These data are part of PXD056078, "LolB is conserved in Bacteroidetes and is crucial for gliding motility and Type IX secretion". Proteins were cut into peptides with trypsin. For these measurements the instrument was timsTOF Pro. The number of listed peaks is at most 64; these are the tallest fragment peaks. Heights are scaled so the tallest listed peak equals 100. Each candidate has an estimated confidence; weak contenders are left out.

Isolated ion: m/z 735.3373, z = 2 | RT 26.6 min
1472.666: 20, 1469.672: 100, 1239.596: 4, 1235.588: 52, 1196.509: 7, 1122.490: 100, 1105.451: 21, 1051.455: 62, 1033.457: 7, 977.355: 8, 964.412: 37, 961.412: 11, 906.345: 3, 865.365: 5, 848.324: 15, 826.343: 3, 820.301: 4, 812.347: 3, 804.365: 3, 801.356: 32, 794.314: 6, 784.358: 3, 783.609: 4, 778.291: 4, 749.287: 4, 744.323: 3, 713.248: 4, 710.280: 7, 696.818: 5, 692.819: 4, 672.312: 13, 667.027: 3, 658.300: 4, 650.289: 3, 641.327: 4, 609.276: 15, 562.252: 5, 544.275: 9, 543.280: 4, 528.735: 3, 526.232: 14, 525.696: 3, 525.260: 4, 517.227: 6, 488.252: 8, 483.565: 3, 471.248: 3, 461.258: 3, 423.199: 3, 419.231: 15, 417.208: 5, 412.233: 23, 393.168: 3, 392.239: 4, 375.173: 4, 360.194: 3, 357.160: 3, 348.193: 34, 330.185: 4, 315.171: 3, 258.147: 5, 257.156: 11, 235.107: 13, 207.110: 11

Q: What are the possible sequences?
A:
* SFIASYEEMHQK (very strong, 99%)

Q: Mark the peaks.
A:
  207.110 a2
  235.107 b2
  258.147 y2-17
  330.185 b3-18
  348.193 b3
  412.233 y3
  419.231 b4
  488.252 b5-18
  517.227 y8-18^2
  525.260 y4-18
  526.232 y8^2
  543.280 y4
  609.276 y10-18^2
  672.312 y5
  801.356 y6
  964.412 y7
  1033.457 y8-18
  1051.455 y8
  1105.451 y9-17
  1122.490 y9
  1235.588 y10
  1469.672 parent

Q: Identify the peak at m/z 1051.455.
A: At m/z 1051.455: y8, corresponding to the last 8 residues (SYEEMHQK), charge 1+.

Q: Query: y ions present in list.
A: y3, y4, y5, y6, y7, y8, y9 and y10.